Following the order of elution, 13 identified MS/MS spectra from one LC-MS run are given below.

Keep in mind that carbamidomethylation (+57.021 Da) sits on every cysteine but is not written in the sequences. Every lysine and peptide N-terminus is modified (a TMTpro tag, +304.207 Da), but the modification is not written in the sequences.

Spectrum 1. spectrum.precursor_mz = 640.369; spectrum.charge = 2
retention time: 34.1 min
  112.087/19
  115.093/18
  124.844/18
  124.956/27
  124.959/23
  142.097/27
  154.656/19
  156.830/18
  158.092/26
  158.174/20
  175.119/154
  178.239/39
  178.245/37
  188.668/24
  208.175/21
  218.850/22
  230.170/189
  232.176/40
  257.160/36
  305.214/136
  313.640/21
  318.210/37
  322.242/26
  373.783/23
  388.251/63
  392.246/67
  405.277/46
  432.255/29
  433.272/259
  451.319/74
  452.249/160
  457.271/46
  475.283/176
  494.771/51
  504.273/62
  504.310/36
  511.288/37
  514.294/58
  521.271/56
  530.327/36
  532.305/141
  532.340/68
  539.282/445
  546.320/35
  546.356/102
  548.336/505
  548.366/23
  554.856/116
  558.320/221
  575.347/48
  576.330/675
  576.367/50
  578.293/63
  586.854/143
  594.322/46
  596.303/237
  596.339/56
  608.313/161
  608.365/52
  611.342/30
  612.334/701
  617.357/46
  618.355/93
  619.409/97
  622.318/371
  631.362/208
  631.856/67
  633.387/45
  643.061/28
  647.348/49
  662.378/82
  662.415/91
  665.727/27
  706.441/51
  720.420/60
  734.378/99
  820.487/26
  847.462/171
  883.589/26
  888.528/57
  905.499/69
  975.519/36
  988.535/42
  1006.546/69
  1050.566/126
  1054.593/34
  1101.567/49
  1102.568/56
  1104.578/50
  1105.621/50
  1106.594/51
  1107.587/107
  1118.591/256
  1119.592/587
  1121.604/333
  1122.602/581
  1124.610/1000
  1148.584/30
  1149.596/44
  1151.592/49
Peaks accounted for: 175.12 is y1, 432.26 is y4, 647.35 is y6, 734.38 is y7, 847.46 is y8, 433.27 is b1, 546.36 is b2, 633.39 is b3, 720.42 is b4, 905.50 is b6, 1006.55 is b7, 1105.62 is b8, 158.09 is y1-NH3, 257.16 is y2-NH3, 988.54 is b7-H2O, 405.28 is a1, 631.36 is prec-H2O++, 631.86 is prec-NH3++, 112.09 is immonium R-NH3, 305.21 is cleaved tag
Interpretation: QLSSQGTVR
Chance of being right: 90%
Apparently also in the isolation window: AAQSAPK (2+, m/z 640.90): 451.32 is y1, 575.35 is b3, 619.41 is y3, 662.38 is b4, 706.44 is y4

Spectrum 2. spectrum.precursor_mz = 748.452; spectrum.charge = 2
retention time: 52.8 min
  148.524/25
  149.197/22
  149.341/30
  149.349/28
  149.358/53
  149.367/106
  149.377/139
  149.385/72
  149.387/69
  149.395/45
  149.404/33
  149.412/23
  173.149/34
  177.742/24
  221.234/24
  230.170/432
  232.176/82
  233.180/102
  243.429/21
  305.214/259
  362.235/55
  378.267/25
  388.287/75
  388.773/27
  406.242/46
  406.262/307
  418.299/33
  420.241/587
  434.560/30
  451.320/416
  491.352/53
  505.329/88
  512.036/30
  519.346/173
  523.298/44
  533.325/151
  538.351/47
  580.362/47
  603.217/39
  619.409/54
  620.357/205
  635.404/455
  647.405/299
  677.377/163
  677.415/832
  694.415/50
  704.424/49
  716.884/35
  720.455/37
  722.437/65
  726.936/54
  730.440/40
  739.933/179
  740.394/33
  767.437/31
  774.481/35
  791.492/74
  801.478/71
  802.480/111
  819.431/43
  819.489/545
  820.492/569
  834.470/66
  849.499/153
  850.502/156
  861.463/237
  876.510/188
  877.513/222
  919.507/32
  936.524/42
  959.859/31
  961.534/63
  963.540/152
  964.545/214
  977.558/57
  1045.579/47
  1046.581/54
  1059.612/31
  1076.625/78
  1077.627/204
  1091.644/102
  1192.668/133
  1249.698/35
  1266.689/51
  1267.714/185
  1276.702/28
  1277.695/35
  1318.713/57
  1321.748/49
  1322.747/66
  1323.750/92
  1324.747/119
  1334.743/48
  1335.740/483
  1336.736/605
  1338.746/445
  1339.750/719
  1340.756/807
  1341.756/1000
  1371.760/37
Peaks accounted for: 451.32 is y1, 580.36 is y2, 677.42 is y3, 849.50 is y5, 977.56 is y6, 406.26 is b1, 519.35 is b2, 647.41 is b3, 819.49 is b5, 1045.58 is b7, 730.44 is b4-H2O, 801.48 is b5-H2O, 378.27 is a1, 491.35 is a2, 619.41 is a3, 791.49 is a5, 739.93 is prec-NH3++, 305.21 is cleaved tag, 820.49 is b5 M+1, 850.50 is y5 M+1, 1046.58 is b7 M+1
Interpretation: TLQTAPEK
Chance of being right: 99%
Apparently also in the isolation window: DISGPSPSK (2+, m/z 748.43): 533.33 is b2, 538.35 is y2, 620.36 is b3, 635.40 is y3, 677.38 is b4, 722.44 is y4, 861.46 is b6, 876.51 is y6, 963.54 is y7, 1076.63 is y8

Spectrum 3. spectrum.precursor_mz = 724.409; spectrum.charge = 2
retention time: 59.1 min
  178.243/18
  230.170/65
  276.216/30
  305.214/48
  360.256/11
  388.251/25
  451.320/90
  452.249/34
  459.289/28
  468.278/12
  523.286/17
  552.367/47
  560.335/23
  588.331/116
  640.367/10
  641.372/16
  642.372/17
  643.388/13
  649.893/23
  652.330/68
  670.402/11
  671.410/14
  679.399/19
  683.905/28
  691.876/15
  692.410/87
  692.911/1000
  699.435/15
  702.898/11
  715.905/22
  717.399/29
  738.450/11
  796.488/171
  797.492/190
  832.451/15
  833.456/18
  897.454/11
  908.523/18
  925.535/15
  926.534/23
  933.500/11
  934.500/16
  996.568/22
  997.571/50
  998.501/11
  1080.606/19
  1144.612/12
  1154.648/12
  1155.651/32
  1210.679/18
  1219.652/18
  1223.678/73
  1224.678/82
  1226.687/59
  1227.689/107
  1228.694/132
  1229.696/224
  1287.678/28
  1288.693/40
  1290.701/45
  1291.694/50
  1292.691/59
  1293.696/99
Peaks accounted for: 451.32 is y1, 552.37 is y2, 699.44 is y3, 796.49 is y4, 925.54 is y5, 996.57 is y6, 452.25 is b1, 523.29 is b2, 652.33 is b3, 459.29 is b2-CH4SO, 588.33 is b3-CH4SO, 832.45 is b5-CH4SO, 933.50 is b6-CH4SO, 692.41 is prec-CH4SO++, 305.21 is cleaved tag
Interpretation: M(+15.99)AEPFTK
Chance of being right: 90%

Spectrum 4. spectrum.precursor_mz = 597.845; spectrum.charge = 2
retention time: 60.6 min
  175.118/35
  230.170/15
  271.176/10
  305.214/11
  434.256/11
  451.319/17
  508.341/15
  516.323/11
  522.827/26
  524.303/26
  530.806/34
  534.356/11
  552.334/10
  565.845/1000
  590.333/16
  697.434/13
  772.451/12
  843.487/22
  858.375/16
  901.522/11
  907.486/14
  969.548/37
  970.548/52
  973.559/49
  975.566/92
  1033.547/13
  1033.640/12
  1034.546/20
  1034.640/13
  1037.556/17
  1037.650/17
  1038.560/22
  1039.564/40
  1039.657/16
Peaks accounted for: 175.12 is y1, 434.26 is b1, 907.49 is b6, 271.18 is y2-NH3, 697.43 is y7-CH4SO, 772.45 is b5-CH4SO, 843.49 is b6-CH4SO, 565.85 is prec-CH4SO++, 305.21 is cleaved tag
Interpretation: EM(+15.99)LAAALR
Chance of being right: 90%

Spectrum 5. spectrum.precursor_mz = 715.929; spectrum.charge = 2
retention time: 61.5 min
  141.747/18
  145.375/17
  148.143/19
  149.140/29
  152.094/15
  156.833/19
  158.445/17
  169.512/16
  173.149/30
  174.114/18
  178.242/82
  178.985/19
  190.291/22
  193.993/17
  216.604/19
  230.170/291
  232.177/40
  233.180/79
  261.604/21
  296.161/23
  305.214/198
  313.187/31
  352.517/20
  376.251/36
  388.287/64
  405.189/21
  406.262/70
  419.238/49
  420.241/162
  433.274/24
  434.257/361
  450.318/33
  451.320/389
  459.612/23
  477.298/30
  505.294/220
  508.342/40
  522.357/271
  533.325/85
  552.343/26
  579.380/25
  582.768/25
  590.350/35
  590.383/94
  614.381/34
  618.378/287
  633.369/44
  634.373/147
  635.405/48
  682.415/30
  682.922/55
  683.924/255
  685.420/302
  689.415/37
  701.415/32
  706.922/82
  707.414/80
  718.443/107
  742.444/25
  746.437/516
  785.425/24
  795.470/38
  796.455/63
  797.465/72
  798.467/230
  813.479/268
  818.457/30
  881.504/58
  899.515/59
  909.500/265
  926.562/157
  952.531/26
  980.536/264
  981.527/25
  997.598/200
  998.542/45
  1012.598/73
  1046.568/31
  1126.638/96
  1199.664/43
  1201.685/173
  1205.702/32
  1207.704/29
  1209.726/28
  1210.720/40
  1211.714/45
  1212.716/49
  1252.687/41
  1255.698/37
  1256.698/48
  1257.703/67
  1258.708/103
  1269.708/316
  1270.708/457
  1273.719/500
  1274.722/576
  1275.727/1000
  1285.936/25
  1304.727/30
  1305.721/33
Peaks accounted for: 451.32 is y1, 522.36 is y2, 685.42 is y3, 813.48 is y4, 926.56 is y5, 997.60 is y6, 434.26 is b1, 505.29 is b2, 618.38 is b3, 746.44 is b4, 909.50 is b5, 980.54 is b6, 795.47 is y4-H2O, 796.46 is y4-NH3, 406.26 is a1, 477.30 is a2, 590.38 is a3, 718.44 is a4, 881.50 is a5, 706.92 is prec-H2O++, 707.41 is prec-NH3++, 313.19 is internal ALQ, 305.21 is cleaved tag
Interpretation: EALQYAK
Chance of being right: 99%

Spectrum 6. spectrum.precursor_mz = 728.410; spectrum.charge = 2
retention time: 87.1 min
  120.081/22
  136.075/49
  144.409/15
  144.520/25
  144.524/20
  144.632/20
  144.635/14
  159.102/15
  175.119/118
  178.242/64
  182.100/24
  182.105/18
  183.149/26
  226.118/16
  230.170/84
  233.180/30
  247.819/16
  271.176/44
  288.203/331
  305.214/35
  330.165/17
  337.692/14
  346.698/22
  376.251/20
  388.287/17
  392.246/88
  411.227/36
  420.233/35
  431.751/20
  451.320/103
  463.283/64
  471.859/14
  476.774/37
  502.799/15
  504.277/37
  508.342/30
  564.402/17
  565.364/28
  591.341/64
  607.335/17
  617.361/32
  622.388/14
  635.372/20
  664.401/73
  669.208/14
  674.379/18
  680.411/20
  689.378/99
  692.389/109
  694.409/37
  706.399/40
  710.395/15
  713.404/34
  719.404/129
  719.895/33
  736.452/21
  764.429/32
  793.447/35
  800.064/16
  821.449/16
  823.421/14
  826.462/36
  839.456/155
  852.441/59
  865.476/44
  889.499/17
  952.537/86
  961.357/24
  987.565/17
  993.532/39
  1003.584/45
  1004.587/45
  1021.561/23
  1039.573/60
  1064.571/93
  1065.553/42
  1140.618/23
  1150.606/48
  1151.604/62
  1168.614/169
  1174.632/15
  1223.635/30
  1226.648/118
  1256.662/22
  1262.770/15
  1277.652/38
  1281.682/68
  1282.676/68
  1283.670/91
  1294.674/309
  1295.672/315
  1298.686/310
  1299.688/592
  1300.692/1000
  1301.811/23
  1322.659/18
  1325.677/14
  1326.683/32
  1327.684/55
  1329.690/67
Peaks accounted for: 175.12 is y1, 288.20 is y2, 504.28 is y4, 617.36 is y5, 764.43 is y6, 865.48 is y7, 993.53 is y8, 1064.57 is y9, 392.25 is b1, 463.28 is b2, 591.34 is b3, 692.39 is b4, 839.46 is b5, 952.54 is b6, 1039.57 is b7, 1168.61 is b8, 271.18 is y2-NH3, 674.38 is b4-H2O, 821.45 is b5-H2O, 1021.56 is b7-H2O, 1150.61 is b8-H2O, 1140.62 is a8, 719.40 is prec-H2O++, 719.90 is prec-NH3++, 330.17 is internal LSE, 120.08 is immonium F, 305.21 is cleaved tag, 1151.60 is b8-H2O M+1
Interpretation: SAQTFLSEIR
Chance of being right: 99%

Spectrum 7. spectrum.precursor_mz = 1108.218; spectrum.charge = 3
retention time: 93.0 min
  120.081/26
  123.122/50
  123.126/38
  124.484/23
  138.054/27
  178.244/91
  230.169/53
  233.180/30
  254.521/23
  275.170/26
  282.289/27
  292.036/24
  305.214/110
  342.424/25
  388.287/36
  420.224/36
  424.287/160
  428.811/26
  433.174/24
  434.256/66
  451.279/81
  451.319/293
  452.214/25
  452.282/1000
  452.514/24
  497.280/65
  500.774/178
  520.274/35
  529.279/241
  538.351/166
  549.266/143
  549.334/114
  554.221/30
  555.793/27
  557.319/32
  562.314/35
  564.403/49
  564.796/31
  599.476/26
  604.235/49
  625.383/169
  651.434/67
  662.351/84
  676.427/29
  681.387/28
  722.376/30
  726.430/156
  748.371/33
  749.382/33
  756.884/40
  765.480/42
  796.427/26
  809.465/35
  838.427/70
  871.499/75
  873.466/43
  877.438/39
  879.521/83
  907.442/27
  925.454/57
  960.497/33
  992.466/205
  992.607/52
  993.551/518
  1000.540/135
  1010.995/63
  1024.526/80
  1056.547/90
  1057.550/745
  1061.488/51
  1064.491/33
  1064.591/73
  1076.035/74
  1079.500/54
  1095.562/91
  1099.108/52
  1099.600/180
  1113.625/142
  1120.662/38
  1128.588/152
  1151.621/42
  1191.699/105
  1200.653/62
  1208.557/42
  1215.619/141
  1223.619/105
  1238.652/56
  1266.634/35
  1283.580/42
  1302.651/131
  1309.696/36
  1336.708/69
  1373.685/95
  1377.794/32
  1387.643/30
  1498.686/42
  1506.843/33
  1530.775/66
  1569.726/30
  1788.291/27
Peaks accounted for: 451.32 is y1, 538.35 is y2, 625.38 is y3, 726.43 is y4, 873.47 is y5, 960.50 is y6, 1057.55 is y7, 529.28 is y7++, 1128.59 is y8, 564.80 is y8++, 1215.62 is y9, 1302.65 is y10, 1373.69 is y11, 452.28 is b1, 549.33 is b2, 871.50 is b5, 1000.54 is b6, 1113.63 is b7, 1200.65 is b8, 1530.78 is b11, 809.47 is y5-CH4SO, 993.55 is y7-CH4SO, 497.28 is y7-CH4SO++, 520.27 is y7-H2O++, 1064.59 is y8-CH4SO, 555.79 is y8-H2O++, 1151.62 is y9-CH4SO, 1238.65 is y10-CH4SO, 1309.70 is y11-CH4SO, 424.29 is a1, 420.22 is internal PPPQ, 433.17 is internal PSM(+15.99)T, 452.21 is internal PPQE, 549.27 is internal PPPQE, 662.35 is internal PPPQEL, 120.08 is immonium F, 305.21 is cleaved tag
Interpretation: FPPPQELSQDSFGSQASSAPSM(+15.99)TSSK
Chance of being right: 99%

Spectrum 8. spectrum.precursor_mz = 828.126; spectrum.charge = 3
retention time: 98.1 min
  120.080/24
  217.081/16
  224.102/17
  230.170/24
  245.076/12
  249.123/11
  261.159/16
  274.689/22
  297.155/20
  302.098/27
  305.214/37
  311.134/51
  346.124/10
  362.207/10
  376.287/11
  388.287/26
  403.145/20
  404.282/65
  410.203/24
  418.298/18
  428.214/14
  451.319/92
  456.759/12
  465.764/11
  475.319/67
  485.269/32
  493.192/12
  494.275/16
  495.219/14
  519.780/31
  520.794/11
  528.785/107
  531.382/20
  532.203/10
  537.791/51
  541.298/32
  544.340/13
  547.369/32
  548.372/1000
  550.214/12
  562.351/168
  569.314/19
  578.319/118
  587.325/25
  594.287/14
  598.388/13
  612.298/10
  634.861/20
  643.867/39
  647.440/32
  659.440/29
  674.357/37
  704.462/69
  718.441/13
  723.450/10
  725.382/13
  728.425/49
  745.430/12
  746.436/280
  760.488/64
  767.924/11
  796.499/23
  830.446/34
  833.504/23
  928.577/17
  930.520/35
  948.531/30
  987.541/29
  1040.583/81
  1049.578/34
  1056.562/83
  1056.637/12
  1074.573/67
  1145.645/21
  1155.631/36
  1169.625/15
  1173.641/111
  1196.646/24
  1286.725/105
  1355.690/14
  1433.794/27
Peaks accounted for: 451.32 is y1, 548.37 is y2, 274.69 is y2++, 647.44 is y3, 704.46 is y4, 833.50 is y5, 948.53 is y6, 1049.58 is y7, 1196.65 is y8, 404.28 is b1, 475.32 is b2, 562.35 is b3, 746.44 is b5, 930.52 is b7, 987.54 is b8, 1074.57 is b9, 1173.64 is b10, 1286.73 is b11, 1433.79 is b12, 465.76 is y6-H2O++, 767.92 is y12-H2O++, 544.34 is b3-H2O, 728.43 is b5-H2O, 1056.56 is b9-H2O, 1155.63 is b10-H2O, 376.29 is a1, 718.44 is a5, 1145.65 is a10, 217.08 is internal TD, 245.08 is internal DE, 249.12 is internal FT, 261.16 is internal LF, 302.10 is internal DEG, 346.12 is internal TDE, 362.21 is internal LFT, 403.15 is internal TDEG, 428.21 is internal PSGSV, 493.19 is internal FTDE, 541.30 is internal PSGSVL, 120.08 is immonium F, 305.21 is cleaved tag
Interpretation: VASPSPSGSVLFTDEGVPK
Chance of being right: 99%

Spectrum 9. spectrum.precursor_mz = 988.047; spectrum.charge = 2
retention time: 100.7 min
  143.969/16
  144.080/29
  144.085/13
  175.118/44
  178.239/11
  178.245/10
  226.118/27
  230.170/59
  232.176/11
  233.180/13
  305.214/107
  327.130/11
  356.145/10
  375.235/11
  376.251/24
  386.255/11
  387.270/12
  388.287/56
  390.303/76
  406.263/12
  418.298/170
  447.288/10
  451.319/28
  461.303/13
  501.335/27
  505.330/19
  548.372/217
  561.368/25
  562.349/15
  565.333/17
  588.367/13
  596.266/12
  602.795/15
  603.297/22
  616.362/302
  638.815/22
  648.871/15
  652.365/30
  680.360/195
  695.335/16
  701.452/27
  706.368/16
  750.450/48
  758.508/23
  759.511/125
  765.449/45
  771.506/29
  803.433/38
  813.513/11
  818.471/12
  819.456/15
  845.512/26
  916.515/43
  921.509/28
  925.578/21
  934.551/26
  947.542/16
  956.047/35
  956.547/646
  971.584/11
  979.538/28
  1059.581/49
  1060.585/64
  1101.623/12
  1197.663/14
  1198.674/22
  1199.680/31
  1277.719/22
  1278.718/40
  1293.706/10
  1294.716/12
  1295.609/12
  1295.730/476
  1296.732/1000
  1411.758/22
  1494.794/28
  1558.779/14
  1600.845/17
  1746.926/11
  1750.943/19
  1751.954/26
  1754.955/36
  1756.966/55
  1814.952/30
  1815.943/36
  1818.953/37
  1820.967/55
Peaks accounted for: 175.12 is y1, 375.24 is y3, 771.51 is y7, 386.26 is y7++, 1101.62 is y10, 1198.67 is y11, 1295.73 is y12, 418.30 is b1, 565.33 is b2, 680.36 is b3, 1600.85 is b12, 1277.72 is y12-H2O, 501.34 is b2-CH4SO, 616.36 is b3-CH4SO, 390.30 is a1, 652.37 is a3, 956.05 is prec-CH4SO++, 979.54 is prec-NH3++, 596.27 is internal PPSNEA, 305.21 is cleaved tag, 1199.68 is y11 M+1
Interpretation: LM(+15.99)DPPSNEAVLLSIR
Chance of being right: 99%

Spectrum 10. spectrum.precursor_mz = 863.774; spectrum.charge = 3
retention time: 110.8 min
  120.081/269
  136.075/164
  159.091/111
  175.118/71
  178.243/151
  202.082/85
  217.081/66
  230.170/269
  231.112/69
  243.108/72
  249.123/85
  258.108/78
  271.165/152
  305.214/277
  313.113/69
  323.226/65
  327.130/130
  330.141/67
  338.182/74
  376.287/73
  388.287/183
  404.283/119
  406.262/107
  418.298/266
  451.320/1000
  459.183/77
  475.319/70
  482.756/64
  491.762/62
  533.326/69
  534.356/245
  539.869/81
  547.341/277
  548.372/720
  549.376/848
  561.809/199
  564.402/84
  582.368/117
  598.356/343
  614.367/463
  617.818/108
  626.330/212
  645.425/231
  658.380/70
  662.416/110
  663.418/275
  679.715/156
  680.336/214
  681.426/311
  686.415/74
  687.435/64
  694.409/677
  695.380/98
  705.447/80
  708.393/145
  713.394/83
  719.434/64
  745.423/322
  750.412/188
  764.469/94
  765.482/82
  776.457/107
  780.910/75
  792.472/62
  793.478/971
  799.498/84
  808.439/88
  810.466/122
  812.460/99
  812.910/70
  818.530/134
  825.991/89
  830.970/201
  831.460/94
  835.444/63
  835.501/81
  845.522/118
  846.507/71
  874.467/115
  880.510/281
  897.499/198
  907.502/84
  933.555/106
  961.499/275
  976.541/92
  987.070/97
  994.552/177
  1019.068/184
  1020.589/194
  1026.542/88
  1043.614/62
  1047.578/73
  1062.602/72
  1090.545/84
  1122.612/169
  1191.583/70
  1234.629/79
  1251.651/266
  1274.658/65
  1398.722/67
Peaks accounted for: 451.32 is y1, 598.36 is y2, 745.42 is y3, 874.47 is y4, 961.50 is y5, 1090.55 is y6, 1191.58 is y7, 418.30 is b1, 547.34 is b2, 694.41 is b3, 793.48 is b4, 880.51 is b5, 994.55 is b6, 1122.61 is b7, 1251.65 is b8, 1398.72 is b9, 534.36 is y2-CH4SO, 681.43 is y3-CH4SO, 810.47 is y4-CH4SO, 897.50 is y5-CH4SO, 1026.54 is y6-CH4SO, 1274.66 is y8-CH4SO, 976.54 is b6-H2O, 1234.63 is b8-NH3, 765.48 is a4, 330.14 is internal SNQ, 459.18 is internal SNQE, 120.08 is immonium F, 305.21 is cleaved tag
Interpretation: LEFVSNQEFTESEFM(+15.99)K
Chance of being right: 99%

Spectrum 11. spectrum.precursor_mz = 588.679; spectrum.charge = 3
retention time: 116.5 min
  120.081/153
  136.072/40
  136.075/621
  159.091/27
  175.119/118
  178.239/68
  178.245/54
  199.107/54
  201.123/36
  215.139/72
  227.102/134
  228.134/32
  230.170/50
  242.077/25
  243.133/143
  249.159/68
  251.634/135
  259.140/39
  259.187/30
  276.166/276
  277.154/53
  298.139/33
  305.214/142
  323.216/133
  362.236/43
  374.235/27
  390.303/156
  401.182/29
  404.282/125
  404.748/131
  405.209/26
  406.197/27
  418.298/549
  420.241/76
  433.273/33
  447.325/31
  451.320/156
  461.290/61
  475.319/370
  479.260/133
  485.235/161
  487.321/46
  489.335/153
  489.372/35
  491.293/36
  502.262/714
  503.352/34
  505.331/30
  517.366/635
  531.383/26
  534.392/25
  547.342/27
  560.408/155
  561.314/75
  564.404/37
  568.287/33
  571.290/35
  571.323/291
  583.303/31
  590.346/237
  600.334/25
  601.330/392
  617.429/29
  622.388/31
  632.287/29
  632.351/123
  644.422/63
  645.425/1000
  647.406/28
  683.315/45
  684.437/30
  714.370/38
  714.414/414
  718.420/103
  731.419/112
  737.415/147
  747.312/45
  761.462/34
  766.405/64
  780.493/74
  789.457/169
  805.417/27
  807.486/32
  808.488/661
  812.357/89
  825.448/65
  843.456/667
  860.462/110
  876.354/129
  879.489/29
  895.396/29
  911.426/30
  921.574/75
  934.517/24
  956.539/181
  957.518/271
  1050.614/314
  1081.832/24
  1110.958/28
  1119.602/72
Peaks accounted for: 175.12 is y1, 276.17 is y2, 405.21 is y3, 502.26 is y4, 251.63 is y4++, 601.33 is y5, 714.41 is y6, 843.46 is y7, 956.54 is y8, 1119.60 is y9, 418.30 is b1, 517.37 is b2, 645.43 is b3, 808.49 is b4, 921.57 is b5, 1050.61 is b6, 259.14 is y2-NH3, 485.24 is y4-NH3, 825.45 is y7-H2O, 390.30 is a1, 489.37 is a2, 617.43 is a3, 780.49 is a4, 199.11 is internal PE-CO, 215.14 is internal LE-CO, 227.10 is internal PE, 228.13 is internal VQ, 243.13 is internal LE, 249.16 is internal YL-CO, 277.15 is internal YL, 406.20 is internal YLE, 136.08 is immonium Y, 305.21 is cleaved tag
Interpretation: LVQYLEIVPETR
Chance of being right: 99%

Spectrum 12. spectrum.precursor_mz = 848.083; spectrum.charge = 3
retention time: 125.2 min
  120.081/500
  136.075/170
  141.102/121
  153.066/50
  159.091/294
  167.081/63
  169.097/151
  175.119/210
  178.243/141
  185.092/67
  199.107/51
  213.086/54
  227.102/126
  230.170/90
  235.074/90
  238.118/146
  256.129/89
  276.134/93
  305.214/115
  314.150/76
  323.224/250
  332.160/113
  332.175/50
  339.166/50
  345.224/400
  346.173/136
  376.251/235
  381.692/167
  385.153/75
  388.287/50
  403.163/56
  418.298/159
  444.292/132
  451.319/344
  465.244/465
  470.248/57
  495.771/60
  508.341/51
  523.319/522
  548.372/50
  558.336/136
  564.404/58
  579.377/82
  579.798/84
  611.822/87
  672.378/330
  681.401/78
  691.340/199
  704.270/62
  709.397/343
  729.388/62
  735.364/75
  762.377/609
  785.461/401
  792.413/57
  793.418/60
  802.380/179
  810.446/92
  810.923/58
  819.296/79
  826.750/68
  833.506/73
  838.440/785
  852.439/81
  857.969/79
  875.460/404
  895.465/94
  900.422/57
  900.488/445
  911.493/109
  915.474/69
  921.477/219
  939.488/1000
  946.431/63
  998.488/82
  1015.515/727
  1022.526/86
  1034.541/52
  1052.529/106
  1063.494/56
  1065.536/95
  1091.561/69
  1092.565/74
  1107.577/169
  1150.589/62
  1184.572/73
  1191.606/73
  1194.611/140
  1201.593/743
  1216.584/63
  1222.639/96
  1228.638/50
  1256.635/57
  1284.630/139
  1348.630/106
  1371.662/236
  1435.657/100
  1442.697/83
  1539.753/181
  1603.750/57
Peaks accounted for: 175.12 is y1, 345.22 is y3, 444.29 is y4, 558.34 is y5, 672.38 is y6, 785.46 is y7, 900.49 is y8, 1015.52 is y9, 1201.59 is y10, 1348.63 is y11, 1435.66 is y12, 1603.75 is y14, 802.38 is y14++, 376.25 is b1, 523.32 is b2, 709.40 is b3, 838.44 is b4, 939.49 is b5, 1107.58 is b7, 1194.61 is b8, 998.49 is y9-NH3, 1184.57 is y10-NH3, 1284.63 is y11-CH4SO, 1371.66 is y12-CH4SO, 1442.70 is y13-CH4SO, 1539.75 is y14-CH4SO, 921.48 is b5-H2O, 681.40 is a3, 810.45 is a4, 911.49 is a5, 826.75 is prec-CH4SO+++, 141.10 is internal PA-CO, 169.10 is internal PA, 199.11 is internal TP, 235.07 is internal SM(+15.99), 238.12 is internal PAS-H2O, 256.13 is internal PAS, 403.16 is internal PASM(+15.99), 704.27 is internal PASM(+15.99)WD, 120.08 is immonium F, 159.09 is immonium W, 305.21 is cleaved tag
Interpretation: AFWETPASM(+15.99)WDDINNVGLR
Chance of being right: 99%

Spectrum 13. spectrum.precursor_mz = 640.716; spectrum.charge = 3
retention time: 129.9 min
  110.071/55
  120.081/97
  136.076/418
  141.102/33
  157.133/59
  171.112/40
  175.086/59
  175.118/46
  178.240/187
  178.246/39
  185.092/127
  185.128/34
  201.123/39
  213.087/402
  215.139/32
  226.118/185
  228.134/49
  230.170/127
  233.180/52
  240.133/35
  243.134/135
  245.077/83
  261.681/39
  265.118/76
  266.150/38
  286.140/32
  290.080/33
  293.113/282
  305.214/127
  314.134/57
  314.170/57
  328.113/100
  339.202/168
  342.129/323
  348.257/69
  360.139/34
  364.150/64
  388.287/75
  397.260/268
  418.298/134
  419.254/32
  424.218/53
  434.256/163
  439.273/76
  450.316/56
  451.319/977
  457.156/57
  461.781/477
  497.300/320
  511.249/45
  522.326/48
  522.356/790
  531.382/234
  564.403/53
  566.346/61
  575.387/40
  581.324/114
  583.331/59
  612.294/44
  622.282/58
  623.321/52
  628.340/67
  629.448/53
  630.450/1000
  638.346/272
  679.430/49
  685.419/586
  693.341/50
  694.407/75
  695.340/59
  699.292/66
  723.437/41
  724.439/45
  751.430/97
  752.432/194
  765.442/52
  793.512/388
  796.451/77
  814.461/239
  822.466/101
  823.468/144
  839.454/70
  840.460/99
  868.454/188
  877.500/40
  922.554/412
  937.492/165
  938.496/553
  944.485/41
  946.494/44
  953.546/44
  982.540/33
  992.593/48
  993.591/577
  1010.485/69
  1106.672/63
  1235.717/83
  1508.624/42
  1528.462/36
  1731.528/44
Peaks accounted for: 451.32 is y1, 522.36 is y2, 261.68 is y2++, 685.42 is y3, 814.46 is y4, 418.30 is b1, 531.38 is b2, 630.45 is b3, 793.51 is b4, 922.55 is b5, 993.59 is b6, 1106.67 is b7, 1235.72 is b8, 796.45 is y4-H2O, 157.13 is internal AL-CO, 185.13 is internal AL, 215.14 is internal LE-CO, 243.13 is internal LE, 265.12 is internal YE-CO, 293.11 is internal YE, 314.17 is internal EAL, 364.15 is internal YEA, 136.08 is immonium Y, 305.21 is cleaved tag
Interpretation: LLVYEALEYAK
Chance of being right: 99%

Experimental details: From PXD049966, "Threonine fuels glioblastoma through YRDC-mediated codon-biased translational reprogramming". The sample was taken from Homo sapiens. Cell pellets lysed in NP-40 buffer with protease and phosphatase inhibitors; 50 µg protein trypsin-digested, TMTpro labelled, fractionated, and analysed on an Orbitrap Fusion Lumos with MS2 acquisition. Conditions of this sample: strain: GSC456; material: glioblastoma stem cells; health: glioblastoma; fraction: 04. The proteins had been digested by trypsin. Peptides were fragmented with HCD and the spectra were recorded on Orbitrap Fusion Lumos.